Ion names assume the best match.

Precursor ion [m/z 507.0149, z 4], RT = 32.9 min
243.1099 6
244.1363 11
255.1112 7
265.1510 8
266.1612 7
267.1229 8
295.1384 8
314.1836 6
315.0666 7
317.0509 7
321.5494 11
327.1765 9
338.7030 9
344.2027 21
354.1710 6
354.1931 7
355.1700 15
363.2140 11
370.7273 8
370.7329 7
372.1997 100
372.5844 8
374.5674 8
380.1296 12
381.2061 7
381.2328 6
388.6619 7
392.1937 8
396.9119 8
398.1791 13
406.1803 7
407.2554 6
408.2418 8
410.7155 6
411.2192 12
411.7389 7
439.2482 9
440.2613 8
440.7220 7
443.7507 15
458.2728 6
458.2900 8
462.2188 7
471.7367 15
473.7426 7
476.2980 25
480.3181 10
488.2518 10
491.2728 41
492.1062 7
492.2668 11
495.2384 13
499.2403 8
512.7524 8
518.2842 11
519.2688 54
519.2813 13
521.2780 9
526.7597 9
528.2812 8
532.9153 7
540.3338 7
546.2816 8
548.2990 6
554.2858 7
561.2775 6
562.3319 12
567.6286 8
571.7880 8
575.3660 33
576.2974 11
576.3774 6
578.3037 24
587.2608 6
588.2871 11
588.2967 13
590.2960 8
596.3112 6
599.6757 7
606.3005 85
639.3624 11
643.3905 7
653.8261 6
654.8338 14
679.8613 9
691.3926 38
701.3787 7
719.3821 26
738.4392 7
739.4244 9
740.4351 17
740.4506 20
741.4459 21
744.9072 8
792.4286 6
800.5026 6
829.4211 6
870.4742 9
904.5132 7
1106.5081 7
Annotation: 244.14 b2, 265.15 y2, 295.14 b5-NH3 2+, 344.20 a3, 354.19 b3-H2O, 355.17 b3-NH3, 363.21 int(PHK), 370.73 y6 2+, 372.20 b3, 398.18 int(YPH), 410.72 b7 2+, 443.75 y7-NH3 2+, 476.30 int(PHKL), 491.27 a4, 519.27 b4, 546.28 y9 2+, 575.37 int(PHKLV), 578.30 a5, 588.29 b5-H2O, 606.30 b5, 643.39 y5, 653.83 y11 2+, 701.38 b6-H2O, 719.38 b6, 740.45 y6
Ranked matches:
#1 RSQFSLTNGMYPHKLVF 0.99
Modifications: none
Formula: C93H141N25O24S
Bonds covered: 10 of 16
From protein: Large ribosomal subunit protein eL6 (Rpl6, P47911)
Order not shown by the fragments: R1-S2, G9-Y11, H13-L15, V16-F17

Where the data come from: Biological source: Mus musculus. No protease digestion was performed before the peptides were measured. Acquisition was done on timsTOF HT.